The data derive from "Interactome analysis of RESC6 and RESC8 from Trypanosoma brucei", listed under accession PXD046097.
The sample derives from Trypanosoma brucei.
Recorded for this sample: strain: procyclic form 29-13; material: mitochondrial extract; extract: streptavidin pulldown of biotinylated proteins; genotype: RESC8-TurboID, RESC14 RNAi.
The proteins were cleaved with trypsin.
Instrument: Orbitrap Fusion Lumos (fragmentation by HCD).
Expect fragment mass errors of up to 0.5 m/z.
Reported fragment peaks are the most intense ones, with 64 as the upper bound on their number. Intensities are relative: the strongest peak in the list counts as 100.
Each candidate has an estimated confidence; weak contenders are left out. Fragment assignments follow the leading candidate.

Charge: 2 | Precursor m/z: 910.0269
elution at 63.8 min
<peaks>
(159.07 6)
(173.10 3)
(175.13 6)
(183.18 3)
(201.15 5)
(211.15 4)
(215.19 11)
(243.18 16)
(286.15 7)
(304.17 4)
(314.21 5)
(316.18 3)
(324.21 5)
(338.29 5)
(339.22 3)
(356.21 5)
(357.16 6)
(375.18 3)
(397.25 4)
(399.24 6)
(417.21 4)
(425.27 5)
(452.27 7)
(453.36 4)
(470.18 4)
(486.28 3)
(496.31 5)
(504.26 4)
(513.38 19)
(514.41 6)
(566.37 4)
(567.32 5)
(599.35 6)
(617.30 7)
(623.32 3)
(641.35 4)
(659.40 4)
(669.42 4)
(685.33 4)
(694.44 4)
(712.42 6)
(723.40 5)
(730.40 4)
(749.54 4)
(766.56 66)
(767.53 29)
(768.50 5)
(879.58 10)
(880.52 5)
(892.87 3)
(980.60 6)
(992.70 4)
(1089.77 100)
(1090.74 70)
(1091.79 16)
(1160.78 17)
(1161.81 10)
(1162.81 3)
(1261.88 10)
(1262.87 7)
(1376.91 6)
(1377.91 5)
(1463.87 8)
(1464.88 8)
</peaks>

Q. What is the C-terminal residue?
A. Arginine, R.

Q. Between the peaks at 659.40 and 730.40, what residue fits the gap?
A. Measured gap 71.00 versus residue mass 71.04: a match to alanine (A).

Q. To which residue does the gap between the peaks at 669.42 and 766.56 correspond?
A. Observed difference: 97.14. Matching residue: proline (P). Residue mass: 97.05.

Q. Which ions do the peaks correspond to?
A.
y1 175.13
a2 215.19
b2 243.18
b3-H2O 338.29
b3 356.21
y4-NH3 399.24
b4-H2O 425.27
y5-NH3 496.31
y5 513.38
y5 isotope 514.41
b6-H2O 641.35
b6 659.40
y7 669.42
b7-H2O 712.42
b7 730.40
y8-NH3 749.54
y8 766.56
y8 isotope 767.53
y9 879.58
y9 isotope 880.52
y10 992.70
y11 1089.77
y11 isotope 1090.74
y12 1160.78
y12 isotope 1161.81
y13 1261.88
y13 isotope 1262.87
y14 1376.91
y14 isotope 1377.91
y15 1463.87
y15 isotope 1464.88

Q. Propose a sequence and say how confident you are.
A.
- EILSDTAPLLPGVPVAAR	firm, 99%